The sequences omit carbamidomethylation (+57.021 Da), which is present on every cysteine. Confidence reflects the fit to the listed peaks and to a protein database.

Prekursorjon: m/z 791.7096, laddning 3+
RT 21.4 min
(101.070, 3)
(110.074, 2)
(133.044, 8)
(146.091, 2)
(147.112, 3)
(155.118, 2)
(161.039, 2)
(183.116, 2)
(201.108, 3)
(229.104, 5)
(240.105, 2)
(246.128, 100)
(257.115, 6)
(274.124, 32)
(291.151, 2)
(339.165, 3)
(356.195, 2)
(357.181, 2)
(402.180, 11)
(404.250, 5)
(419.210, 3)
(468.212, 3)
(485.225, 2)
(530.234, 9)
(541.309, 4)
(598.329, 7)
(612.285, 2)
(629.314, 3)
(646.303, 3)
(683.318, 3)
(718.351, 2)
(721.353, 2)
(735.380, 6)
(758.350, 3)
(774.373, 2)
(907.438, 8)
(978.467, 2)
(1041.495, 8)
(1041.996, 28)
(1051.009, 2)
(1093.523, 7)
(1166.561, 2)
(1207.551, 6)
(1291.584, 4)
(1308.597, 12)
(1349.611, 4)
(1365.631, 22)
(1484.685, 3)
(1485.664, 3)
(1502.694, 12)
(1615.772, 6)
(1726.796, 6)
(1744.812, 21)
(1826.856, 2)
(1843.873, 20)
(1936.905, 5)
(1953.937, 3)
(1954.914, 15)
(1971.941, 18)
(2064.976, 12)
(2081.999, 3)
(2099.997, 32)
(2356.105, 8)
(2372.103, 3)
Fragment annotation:
y1 +K	147.112
y4 +GSI	404.250
y5 +H	541.309
y6 +G	598.329
y7 +H	735.380
y9 +DG	907.438
y10 +W	1093.523
y11 +N	1207.551
y12 +T	1308.597
y13 +G	1365.631
y13++	683.318
y14 +H	1502.694
y15 +I	1615.772
y16 +E	1744.812
y17 +V	1843.873
y18 +Q	1971.941
y19 +Q	2099.997
b2 +CI	274.124
b3 +Q	402.180
b4 +Q	530.234
b5 +V	629.314
b6 +E	758.350
b10	1166.561
y12-NH3	1291.584
y14-H2O	1484.685
y14-NH3	1485.664
y16-H2O	1726.796
y17-NH3	1826.856
y18-H2O	1953.937
y18-NH3	1954.914
y19-H2O	2081.999
y19-H2O++	1041.495
y19-NH3++	1041.996
b5-NH3	612.285
a1	133.044
a2	246.128
internal QQV	356.195
imm(Q)	101.070
imm(H)	110.074
Ranking: {"CIQQVEIHGTNWDGHGHGSIK": "confident, 99%"}
Intensity explained: 84% | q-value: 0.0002 | From protein: MLP-like protein 28 (E5676_scaffold118G00260, A0A5D3CBV6) | Position in protein: 38-58 | Protein's organism: Cucumis melo | Measured neutral mass: 2372.107 Da

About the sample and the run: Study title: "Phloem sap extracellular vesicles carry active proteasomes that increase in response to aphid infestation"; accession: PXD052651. Sample from Cucumis melo var. momordica. Protease used: trypsin. The instrument used was TripleTOF 5600.